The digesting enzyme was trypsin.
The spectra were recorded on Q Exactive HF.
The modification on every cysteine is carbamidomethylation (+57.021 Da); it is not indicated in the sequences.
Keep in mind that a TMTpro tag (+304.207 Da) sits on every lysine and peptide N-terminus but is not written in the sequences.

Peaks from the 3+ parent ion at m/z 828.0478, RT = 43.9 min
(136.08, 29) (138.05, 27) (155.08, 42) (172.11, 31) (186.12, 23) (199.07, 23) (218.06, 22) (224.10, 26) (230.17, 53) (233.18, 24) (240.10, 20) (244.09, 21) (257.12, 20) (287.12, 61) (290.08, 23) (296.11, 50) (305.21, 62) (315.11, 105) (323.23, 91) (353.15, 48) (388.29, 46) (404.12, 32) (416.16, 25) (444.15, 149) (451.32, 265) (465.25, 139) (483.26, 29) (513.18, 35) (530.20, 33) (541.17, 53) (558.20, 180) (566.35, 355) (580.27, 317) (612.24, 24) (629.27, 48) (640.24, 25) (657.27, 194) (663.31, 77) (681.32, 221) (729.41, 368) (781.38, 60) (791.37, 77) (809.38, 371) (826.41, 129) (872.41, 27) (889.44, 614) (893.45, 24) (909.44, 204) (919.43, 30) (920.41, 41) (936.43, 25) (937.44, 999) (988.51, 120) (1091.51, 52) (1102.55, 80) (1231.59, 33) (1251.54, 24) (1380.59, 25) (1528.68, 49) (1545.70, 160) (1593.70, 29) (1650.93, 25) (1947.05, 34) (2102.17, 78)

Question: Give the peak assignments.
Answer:
m/z 451.32: y1 +K
m/z 566.35: y2 +D
m/z 729.41: y3 +Y
m/z 889.44: y4 +C
m/z 988.51: y5 +V
m/z 1102.55: y6 +N
m/z 1231.59: y7 +E
m/z 1545.70: y10 +PGC
m/z 465.25: b1 +C
m/z 580.27: b2 +N(+0.98)
m/z 681.32: b3 +T
m/z 809.38: b4 +Q
m/z 937.44: b5 +Q
m/z 1091.51: b7 +PG
m/z 1251.54: b8 +C
m/z 1380.59: b9 +E
m/z 1593.70: b11 +NV
m/z 872.41: y4-NH3
m/z 1528.68: y10-NH3
m/z 663.31: b3-H2O
m/z 791.37: b4-H2O
m/z 919.43: b5-H2O
m/z 920.41: b5-NH3
m/z 781.38: a4
m/z 909.44: a5
m/z 155.08: PG internal
m/z 218.06: GC internal
m/z 244.09: EN internal
m/z 257.12: QQ internal
m/z 290.08: CE internal
m/z 315.11: PGC internal
m/z 404.12: CEN internal
m/z 444.15: PGCE internal
m/z 558.20: PGCEN internal
m/z 657.27: PGCENV internal
m/z 136.08: imm Y
m/z 305.21: cleaved tag

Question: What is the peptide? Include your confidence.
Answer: CN(+0.98)TQQPGCENVCYDK, high

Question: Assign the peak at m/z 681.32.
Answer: m/z: 681.32 | Ion: b3 | Description: the first 3 residues (CNT), charge 1+

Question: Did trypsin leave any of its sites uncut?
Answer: It has none.